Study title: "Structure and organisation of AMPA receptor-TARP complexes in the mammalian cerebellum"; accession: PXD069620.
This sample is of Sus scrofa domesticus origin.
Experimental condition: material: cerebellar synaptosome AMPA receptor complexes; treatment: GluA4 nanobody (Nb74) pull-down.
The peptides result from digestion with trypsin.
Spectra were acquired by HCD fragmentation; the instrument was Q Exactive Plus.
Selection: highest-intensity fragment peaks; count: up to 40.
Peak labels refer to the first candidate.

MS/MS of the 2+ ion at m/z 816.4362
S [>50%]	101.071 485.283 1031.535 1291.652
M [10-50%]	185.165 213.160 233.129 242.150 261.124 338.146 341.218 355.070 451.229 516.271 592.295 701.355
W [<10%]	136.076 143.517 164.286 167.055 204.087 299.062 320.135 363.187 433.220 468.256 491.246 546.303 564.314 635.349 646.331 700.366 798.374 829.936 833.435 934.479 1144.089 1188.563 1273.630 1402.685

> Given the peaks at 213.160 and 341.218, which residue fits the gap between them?
Spacing 128.058 -> glutamine (Q), residue mass 128.059.

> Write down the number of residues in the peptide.
Number of residues: 14.

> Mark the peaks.
imm(Q) at 101.071 | imm(Y) at 136.076 | a2 at 185.165 | b2 at 213.160 | internal-PY-CO at 233.129 | internal-LQ at 242.150 | internal-PY at 261.124 | b3 at 341.218 | y3 at 363.187 | y4 at 491.246 | y9^2 at 516.271 | y5 at 592.295 | y11^2 at 646.331 | internal-PYPTQI at 700.366 | y12-H2O^2 at 701.355 | y7 at 833.435 | y8 at 934.479 | y9 at 1031.535 | y11-H2O at 1273.630 | y11 at 1291.652 | y12-NH3 at 1402.685

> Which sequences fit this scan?
- VLQPYPTQITQSEK, probability 99%

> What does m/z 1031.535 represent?
You are looking at y9 at m/z 1031.535, which corresponds to the last 9 residues (PTQITQSEK), charge 1+.

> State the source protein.
Dolichyl-diphosphooligosaccharide--protein glycosyltransferase subunit 1 (RPN1, Q9GMB0), residues 139 to 152 (other genes whose proteins hold it: 16).